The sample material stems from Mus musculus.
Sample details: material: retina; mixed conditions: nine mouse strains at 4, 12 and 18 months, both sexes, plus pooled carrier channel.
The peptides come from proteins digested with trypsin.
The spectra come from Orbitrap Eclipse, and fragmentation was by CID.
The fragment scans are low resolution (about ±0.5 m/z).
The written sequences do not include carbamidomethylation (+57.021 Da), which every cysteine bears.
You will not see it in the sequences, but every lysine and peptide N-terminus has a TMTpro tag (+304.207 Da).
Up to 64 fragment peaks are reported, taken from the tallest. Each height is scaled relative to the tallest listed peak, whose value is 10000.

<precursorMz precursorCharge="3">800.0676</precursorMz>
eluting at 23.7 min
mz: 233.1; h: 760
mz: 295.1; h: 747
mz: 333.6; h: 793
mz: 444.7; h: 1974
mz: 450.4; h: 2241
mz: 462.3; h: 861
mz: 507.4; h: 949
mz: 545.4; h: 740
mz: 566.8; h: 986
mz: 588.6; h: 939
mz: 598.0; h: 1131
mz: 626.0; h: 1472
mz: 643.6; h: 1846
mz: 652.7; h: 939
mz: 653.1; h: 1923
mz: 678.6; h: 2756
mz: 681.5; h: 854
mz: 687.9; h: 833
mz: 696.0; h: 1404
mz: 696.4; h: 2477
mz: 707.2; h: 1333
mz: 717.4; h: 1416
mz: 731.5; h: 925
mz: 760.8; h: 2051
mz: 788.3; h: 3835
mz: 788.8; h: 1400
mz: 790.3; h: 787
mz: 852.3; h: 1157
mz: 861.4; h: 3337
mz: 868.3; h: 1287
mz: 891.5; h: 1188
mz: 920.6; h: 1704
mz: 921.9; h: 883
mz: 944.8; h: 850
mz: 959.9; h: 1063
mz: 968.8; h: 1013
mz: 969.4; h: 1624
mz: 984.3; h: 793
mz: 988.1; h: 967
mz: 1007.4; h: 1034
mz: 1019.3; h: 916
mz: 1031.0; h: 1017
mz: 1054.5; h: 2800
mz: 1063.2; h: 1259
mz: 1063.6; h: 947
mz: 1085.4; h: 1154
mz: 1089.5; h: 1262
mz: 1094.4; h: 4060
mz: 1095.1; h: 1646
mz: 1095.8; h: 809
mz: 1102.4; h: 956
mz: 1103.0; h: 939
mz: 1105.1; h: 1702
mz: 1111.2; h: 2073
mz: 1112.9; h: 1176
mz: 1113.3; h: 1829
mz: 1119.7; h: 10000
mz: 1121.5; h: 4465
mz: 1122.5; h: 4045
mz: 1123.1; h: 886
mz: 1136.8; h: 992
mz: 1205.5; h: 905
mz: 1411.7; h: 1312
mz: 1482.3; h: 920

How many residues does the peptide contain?
Residues: 19.

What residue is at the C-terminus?
Arginine [R].

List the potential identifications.
RQQQAATSESSNQSETSVR
Match probability: 99%

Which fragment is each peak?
{"1094.4": "y10", "861.4": "b13^2+", "678.6": "y6", "696.4": "b10^2+", "653.1": "b9^2+", "920.6": "y8", "717.4": "b3", "1411.7": "y13", "1063.2": "b17^2+", "1112.9": "b18^2+", "1007.4": "y9", "588.6": "b8^2+", "462.3": "y4", "295.1": "b2^2+"}

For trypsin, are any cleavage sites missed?
The chain stayed uncut after R1, which makes 1.

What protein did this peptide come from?
E3 ubiquitin-protein ligase HUWE1 (Huwe1, Q7TMY8), residues 3788 to 3806.